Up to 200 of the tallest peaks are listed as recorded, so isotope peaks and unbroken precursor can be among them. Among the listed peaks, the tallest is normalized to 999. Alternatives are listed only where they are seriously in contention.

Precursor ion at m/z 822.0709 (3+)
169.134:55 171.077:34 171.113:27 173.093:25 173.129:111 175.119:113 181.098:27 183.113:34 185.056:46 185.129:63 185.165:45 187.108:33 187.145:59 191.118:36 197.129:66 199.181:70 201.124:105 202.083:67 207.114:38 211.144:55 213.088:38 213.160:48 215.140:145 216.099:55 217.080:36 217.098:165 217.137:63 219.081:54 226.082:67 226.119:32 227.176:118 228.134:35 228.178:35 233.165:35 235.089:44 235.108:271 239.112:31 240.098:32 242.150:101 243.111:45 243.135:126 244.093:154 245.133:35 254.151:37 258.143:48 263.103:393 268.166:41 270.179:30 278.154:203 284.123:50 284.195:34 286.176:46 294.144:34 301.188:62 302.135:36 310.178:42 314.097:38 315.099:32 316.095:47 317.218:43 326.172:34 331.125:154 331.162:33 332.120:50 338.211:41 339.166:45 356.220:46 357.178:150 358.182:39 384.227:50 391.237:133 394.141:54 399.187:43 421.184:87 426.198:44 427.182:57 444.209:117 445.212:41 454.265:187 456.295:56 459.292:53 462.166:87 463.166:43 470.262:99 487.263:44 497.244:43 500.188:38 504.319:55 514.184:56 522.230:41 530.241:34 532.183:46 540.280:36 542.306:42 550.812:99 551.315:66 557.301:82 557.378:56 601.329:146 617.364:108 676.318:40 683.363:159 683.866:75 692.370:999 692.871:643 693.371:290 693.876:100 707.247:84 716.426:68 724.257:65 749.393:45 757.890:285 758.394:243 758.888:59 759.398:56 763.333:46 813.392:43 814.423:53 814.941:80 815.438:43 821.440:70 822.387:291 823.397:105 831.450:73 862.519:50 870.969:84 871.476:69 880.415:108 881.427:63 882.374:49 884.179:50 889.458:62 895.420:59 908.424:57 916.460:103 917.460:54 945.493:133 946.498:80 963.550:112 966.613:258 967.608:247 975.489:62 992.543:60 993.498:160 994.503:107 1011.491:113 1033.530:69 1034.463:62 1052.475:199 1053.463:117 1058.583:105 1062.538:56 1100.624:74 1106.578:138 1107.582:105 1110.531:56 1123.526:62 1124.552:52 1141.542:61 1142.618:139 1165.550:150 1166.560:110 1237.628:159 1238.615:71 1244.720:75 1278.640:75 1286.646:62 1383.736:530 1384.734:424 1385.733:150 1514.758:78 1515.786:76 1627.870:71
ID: FDMSNELLMPGEHTSATVLLMK
Estimated probability: 99%
Alternative assignments: none
Modifications: none; Calculated monoisotopic mass: 2463.1848 Da; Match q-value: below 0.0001; Precursor neutral mass: 2463.191 Da; Order not fixed by the main ion series: F1-D2, S4-E6, P10-E12, S15-V18, M21-K22
Interpreted peaks: 278.154 (y2), 391.237 (y3), 504.319 (y4), 862.519 (y8), 963.550 (y9), 1100.624 (y10), 550.812 (y10++), 1383.736 (y13), 692.370 (y13++), 1514.758 (y14), 757.890 (y14++), 1627.870 (y15), 814.423 (y15++), 870.969 (y16++), 263.103 (b2), 394.141 (b3), 724.257 (b6), 542.306 (y10-NH3++), 683.363 (y13-H2O++), 707.247 (b6-NH3), 235.108 (a2), 284.123 (int(PGE)), 331.125 (int(SNE)), 339.166 (int(NEL-H2O)), 356.220 (int(ELL)), 357.178 (int(NEL)), 421.184 (int(PGEH)), 444.209 (int(SNEL)), 462.166 (int(MSNE)), 470.262 (int(NELL)), 522.230 (int(PGEHT)), 358.182 (int(NEL) isotope), 445.212 (int(SNEL) isotope), 463.166 (int(MSNE) isotope), 551.315 (y10++ isotope), 683.866 (y13-H2O++ isotope), 692.871 (y13++ isotope), 693.371 (y13++ 2nd isotope), 693.876 (y13++ 3rd isotope), 758.394 (y14++ isotope), 871.476 (y16++ isotope), 1384.734 (y13 isotope), 1385.733 (y13 2nd isotope)

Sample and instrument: The protein sample was treated with trypsin for digestion. How were the ions fragmented? By HCD.